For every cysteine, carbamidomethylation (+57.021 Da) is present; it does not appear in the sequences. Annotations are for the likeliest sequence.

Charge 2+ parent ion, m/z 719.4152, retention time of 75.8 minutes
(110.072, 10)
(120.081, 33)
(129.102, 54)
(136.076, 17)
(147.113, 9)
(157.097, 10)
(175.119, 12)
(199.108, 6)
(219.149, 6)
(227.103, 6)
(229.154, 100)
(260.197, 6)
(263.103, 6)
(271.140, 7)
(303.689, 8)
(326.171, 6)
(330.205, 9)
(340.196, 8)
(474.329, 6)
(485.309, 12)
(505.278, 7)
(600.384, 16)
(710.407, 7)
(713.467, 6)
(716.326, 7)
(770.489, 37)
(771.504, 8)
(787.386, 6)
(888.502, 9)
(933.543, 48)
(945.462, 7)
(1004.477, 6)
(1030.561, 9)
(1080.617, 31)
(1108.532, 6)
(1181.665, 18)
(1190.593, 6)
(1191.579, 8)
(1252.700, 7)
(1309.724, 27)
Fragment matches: 175.12 = y1; 600.38 = y6; 713.47 = y7; 770.49 = y8; 933.54 = y9; 1080.62 = y10; 1181.67 = y11; 1252.70 = y12; 1309.72 = y13; 505.28 = b5; 340.20 = b4-H2O; 710.41 = prec-H2O++; 120.08 = immonium F; 136.08 = immonium Y
Top candidate: KGATFYGIAVALAR
Estimated confidence: 0.99
Modifications: none | Molecular formula: C67H108N18O17 | Calculated mass: 1436.8140 Da | Share of listed intensity explained: 45% | Backbone bonds with an ion: 9 of 13 | Protein: L-lactate dehydrogenase (ldh, P26283) | Location: 232-245 | Protein's organism: Streptococcus mutans | Order not shown by the fragments: A9-A13

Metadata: Sample: Streptococcus mutans serotype C. Digestion protease: trypsin. The mass spectrometer was Q Exactive HF.